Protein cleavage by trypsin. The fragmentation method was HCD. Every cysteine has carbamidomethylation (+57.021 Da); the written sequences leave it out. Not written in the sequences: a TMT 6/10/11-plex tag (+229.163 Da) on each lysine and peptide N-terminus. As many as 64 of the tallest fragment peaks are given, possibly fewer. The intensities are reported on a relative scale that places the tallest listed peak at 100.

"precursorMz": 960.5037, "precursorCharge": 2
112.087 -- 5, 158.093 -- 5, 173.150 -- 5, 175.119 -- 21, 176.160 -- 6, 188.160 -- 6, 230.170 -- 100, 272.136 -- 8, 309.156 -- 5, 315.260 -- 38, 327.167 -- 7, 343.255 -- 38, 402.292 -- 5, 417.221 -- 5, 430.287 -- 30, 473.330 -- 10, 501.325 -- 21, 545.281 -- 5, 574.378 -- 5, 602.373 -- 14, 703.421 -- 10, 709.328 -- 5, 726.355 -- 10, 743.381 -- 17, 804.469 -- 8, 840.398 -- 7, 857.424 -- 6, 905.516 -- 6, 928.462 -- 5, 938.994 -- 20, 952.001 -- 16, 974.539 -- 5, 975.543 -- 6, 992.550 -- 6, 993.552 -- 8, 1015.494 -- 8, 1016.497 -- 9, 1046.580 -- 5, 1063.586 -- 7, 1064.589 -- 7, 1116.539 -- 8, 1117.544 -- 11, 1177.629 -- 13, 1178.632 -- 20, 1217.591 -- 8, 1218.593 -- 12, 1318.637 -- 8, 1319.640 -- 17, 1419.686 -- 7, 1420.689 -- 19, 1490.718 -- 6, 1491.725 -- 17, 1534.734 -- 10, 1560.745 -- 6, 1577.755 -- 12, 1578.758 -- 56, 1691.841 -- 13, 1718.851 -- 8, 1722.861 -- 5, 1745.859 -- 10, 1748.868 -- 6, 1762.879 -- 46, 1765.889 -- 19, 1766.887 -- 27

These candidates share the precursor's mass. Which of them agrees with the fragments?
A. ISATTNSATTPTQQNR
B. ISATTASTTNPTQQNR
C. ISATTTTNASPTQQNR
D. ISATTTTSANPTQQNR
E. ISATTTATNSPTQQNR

Choice D (ISATTTTSANPTQQNR). Matches among the b and y ions: 18 for A, 18 for B, 20 for C, 23 for D and 18 for E.

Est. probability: 99%
Explained peaks: 230.170 (tag ion); 315.260 (a1+); 343.255 (b1+); 430.287 (b2+); 501.325 (b3+); 175.119 (y1+); 743.381 (y6+); 952.001 (precursor-NH3++); 602.373 (b4+); 1177.629 (b10+); 1218.593 (y11+ isotope); 1577.755 (y15+); 726.355 (y6-NH3+); 703.421 (b5+); 473.330 (a3+); 1016.497 (y9+ isotope); 1217.591 (y11+); 804.469 (b6+); 1015.494 (y9+); 1318.637 (y12+); 1116.539 (y10+); 272.136 (y2-NH3+); 840.398 (y7-NH3+); 1064.589 (b9+ isotope); 1063.586 (b9+); 327.167 (internal-PTQ); 1419.686 (y13+); 992.550 (b8+); 905.516 (b7+); 857.424 (y7+); 1490.718 (y14+); 975.543 (b8-H2O+ isotope); 928.462 (y8+); 417.221 (y3+); 402.292 (a2+); 309.156 (internal-PTQ-H2O); 974.539 (b8-H2O+); 158.093 (y1-NH3+); 545.281 (y4+); 112.087 (Imm-R-NH3); 574.378 (a4+)